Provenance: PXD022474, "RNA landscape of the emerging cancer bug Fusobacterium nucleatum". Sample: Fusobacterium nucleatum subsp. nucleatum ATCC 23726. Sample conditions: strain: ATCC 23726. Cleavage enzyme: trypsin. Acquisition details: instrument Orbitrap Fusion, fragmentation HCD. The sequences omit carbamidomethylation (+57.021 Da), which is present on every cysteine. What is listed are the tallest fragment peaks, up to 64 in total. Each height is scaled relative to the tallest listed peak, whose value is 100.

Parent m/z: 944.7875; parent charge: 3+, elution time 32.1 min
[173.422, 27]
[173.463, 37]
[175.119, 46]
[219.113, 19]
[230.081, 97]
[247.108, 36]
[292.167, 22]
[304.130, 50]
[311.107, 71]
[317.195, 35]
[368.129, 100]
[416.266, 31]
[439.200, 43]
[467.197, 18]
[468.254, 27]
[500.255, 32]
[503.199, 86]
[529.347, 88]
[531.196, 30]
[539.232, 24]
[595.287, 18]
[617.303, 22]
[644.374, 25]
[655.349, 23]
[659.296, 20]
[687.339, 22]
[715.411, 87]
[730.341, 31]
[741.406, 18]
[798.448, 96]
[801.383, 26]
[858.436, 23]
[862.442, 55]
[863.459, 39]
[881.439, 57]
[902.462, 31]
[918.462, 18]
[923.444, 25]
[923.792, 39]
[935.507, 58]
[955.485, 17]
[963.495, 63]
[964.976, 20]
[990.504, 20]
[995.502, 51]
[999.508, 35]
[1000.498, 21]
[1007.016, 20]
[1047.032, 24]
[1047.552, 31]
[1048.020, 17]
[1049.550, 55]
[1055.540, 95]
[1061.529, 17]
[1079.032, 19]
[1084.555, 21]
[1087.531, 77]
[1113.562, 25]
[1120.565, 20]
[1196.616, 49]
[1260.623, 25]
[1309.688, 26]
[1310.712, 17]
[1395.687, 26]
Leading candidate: YM[Oxidation]GYKPSPLSGFDLFNHM[Oxidation]ADIVAAR
Chance of being right: 99%
Modifications: oxidation on M2 and oxidation on M18; Elemental formula: C128H190N32O37S2; Precursor error: -0.2 ppm; Intensity explained: 64%; Bonds covered: 16 of 24; Protein match: R-phenyllactate dehydratase, medium subunit (fldB, D5RC20); Species: Fusobacterium nucleatum; Precursor neutral mass: 2831.341 Da
Interpreted peaks:
175.119 y1
247.108 b2-CH4SO
304.130 b3-CH4SO
311.107 b2
317.195 y3
368.129 b3
416.266 y4
467.197 b4-CH4SO
500.255 y9^2
503.199 a4
529.347 y5
531.196 b4
595.287 b5-CH4SO
644.374 y6
659.296 b5
715.411 y7
730.341 b13^2
798.448 y8-CH4SO
862.442 y8
881.439 y16-H2O^2
935.507 y9-CH4SO
963.495 y18-CH4SO^2
995.502 y18^2
999.508 y9
1049.550 y10-CH4SO
1055.540 y20-CH4SO^2
1079.032 y20-NH3^2
1087.531 y20^2
1113.562 y10
1196.616 y11-CH4SO
1260.623 y11